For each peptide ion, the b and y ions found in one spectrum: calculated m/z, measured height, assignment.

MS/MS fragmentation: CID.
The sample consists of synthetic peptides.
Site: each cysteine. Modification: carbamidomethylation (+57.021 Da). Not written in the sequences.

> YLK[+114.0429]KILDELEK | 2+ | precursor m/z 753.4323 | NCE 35
#1 276.1554 / 6 "y2"
#2 277.1547 / 3 "b2"
#3 389.2395 / 10 "y3"
#4 518.2820 / 77 "y4"
#5 519.2925 / 68 "b3"
#6 615.3586 / 49 "y9^2+"
#7 615.8583 / 34 "b9^2+"
#8 633.3090 / 23 "y5"
#9 647.3875 / 4 "b4"
#10 671.9006 / 8 "y10^2+"
#11 680.3796 / 9 "b10^2+"
#12 746.3931 / 16 "y6"
#13 760.4716 / 7 "b5"
#14 859.4771 / 36 "y7"
#15 873.5557 / 14 "b6"
#16 987.5721 / 42 "y8"
#17 988.5826 / 100 "b7"
#18 1117.6252 / 10 "b8"
#19 1229.7100 / 8 "y9"
#20 1230.7092 / 13 "b9"
#21 1342.7941 / 2 "y10"
#22 1359.7518 / 9 "b10"

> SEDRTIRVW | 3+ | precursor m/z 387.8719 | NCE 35
#1 205.0972 / 2 "y1"
#2 217.0819 / 12 "b2"
#3 337.7029 / 7 "y5^2+"
#4 415.7534 / 5 "y6^2+"
#5 429.7250 / 2 "b7^2+"
#6 460.2667 / 7 "y3"
#7 473.2669 / 100 "y7^2+"
#8 479.2592 / 9 "b8^2+"
#9 488.2100 / 2 "b4"
#10 537.7881 / 23 "y8^2+"
#11 573.3508 / 2 "y4"

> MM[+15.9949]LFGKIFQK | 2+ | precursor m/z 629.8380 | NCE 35
#1 275.1714 / 6 "y2"
#2 279.0832 / 33 "b2"
#3 362.6797 / 2 "b6^2+"
#4 392.1672 / 37 "b3"
#5 419.2217 / 4 "b7^2+"
#6 422.2398 / 27 "y3"
#7 434.2580 / 10 "y7^2+"
#8 490.8000 / 19 "y8^2+"
#9 492.7559 / 2 "b8^2+"
#10 535.3239 / 31 "y4"
#11 539.2357 / 15 "b4"
#12 556.7852 / 17 "b9^2+"
#13 564.3177 / 46 "y9^2+"
#14 596.2571 / 13 "b5"
#15 663.4188 / 10 "y5"
#16 720.4403 / 73 "y6"
#17 724.3521 / 8 "b6"
#18 837.4362 / 25 "b7"
#19 867.5087 / 85 "y7"
#20 980.5928 / 100 "y8"
#21 984.5045 / 23 "b8"
#22 1112.5631 / 33 "b9"
#23 1127.6282 / 4 "y9"

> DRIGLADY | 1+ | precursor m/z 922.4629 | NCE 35
#1 368.1452 / 1 "y3"
#2 442.2408 / 1 "b4"
#3 538.2507 / 3 "y5"
#4 626.3621 / 22 "b6"
#5 651.3348 / 2 "y6"
#6 741.3890 / 100 "b7"
#7 807.4359 / 87 "y7"

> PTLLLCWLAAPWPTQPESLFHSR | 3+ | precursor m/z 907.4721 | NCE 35
#1 312.1918 / 2 "b3"
#2 373.7008 / 1 "y6^2+"
#3 399.2099 / 3 "y3"
#4 425.2758 / 8 "b4"
#5 438.2221 / 2 "y7^2+"
#6 486.7485 / 7 "y8^2+"
#7 538.3599 / 4 "b5"
#8 546.2783 / 5 "y4"
#9 550.7778 / 3 "y9^2+"
#10 601.3016 / 1 "y10^2+"
#11 649.8280 / 49 "y11^2+"
#12 659.3624 / 2 "y5"
#13 698.3906 / 8 "b6"
#14 742.8677 / 15 "y12^2+"
#15 746.3944 / 6 "y6"
#16 791.3940 / 100 "y13^2+"
#17 826.9126 / 74 "y14^2+"
#18 862.4312 / 53 "y15^2+"
#19 875.4370 / 10 "y7"
#20 884.4698 / 11 "b7"
#21 918.9732 / 6 "y16^2+"
#22 972.4897 / 40 "y8"
#23 997.5540 / 18 "b8"
#24 1012.0129 / 18 "y17^2+"
#25 1068.5911 / 29 "b9"
#26 1092.0282 / 44 "y18^2+"
#27 1100.5483 / 8 "y9"
#28 1139.6282 / 44 "b10"
#29 1148.5702 / 36 "y19^2+"
#30 1201.5961 / 3 "y10"
#31 1205.1123 / 16 "y20^2+"
#32 1230.1327 / 6 "b21^2+"
#33 1236.6809 / 3 "b11"
#34 1261.6543 / 18 "y21^2+"
#35 1273.6487 / 4 "b22^2+"
#36 1298.6488 / 27 "y11"
#37 1312.1781 / 3 "y22^2+"
#38 1422.7603 / 16 "b12"
#39 1484.7281 / 1 "y12"
#40 1581.7809 / 7 "y13"
#41 1748.9193 / 1 "b15"

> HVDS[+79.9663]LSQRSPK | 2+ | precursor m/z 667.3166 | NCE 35
#1 237.1346 / 77 "b2"
#2 244.1656 / 12 "y2"
#3 316.6256 / 5 "b5^2+"
#4 331.1976 / 14 "y3"
#5 352.1616 / 98 "b3"
#6 360.1416 / 5 "b6^2+"
#7 424.1709 / 4 "b7^2+"
#8 487.2987 / 18 "y4"
#9 491.7395 / 17 "y8^2+"
#10 502.2215 / 12 "b8^2+"
#11 519.1599 / 9 "b4"
#12 545.7375 / 33 "b9^2+"
#13 549.2530 / 8 "y9^2+"
#14 594.2639 / 38 "b10^2+"
#15 598.7872 / 43 "y10^2+"
#16 615.3573 / 16 "y5"
#17 632.2440 / 27 "b5"
#18 702.3893 / 30 "y6"
#19 815.4734 / 36 "y7"
#20 847.3346 / 11 "b7"
#21 982.4717 / 100 "y8"
#22 1003.4357 / 14 "b8"
#23 1090.4678 / 28 "b9"
#24 1097.4987 / 35 "y9"
#25 1187.5205 / 4 "b10"
#26 1196.5671 / 5 "y10"

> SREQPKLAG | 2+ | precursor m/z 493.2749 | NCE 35
#1 244.1404 / 2 "b2"
#2 260.1605 / 5 "y3"
#3 363.6983 / 8 "b6^2+"
#4 373.1830 / 4 "b3"
#5 388.2554 / 2 "y4"
#6 420.2403 / 100 "b7^2+"
#7 455.7589 / 56 "b8^2+"
#8 485.3082 / 19 "y5"
#9 501.2416 / 27 "b4"
#10 598.2944 / 3 "b5"
#11 726.3893 / 38 "b6"
#12 839.4734 / 2 "b7"

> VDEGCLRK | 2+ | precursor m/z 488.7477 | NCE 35
#1 147.1128 / 3 "y1"
#2 215.1026 / 9 "b2"
#3 288.6679 / 1 "y4^2+"
#4 303.2139 / 3 "y2"
#5 317.1787 / 9 "y5^2+"
#6 344.1452 / 3 "b3"
#7 381.7000 / 100 "y6^2+"
#8 401.1667 / 2 "b4"
#9 415.6949 / 3 "b7^2+"
#10 416.2980 / 5 "y3"
#11 439.2134 / 24 "y7^2+"
#12 561.1973 / 1 "b5"
#13 576.3286 / 3 "y4"
#14 633.3501 / 20 "y5"
#15 762.3927 / 11 "y6"
#16 830.3825 / 6 "b7"
#17 877.4196 / 4 "y7"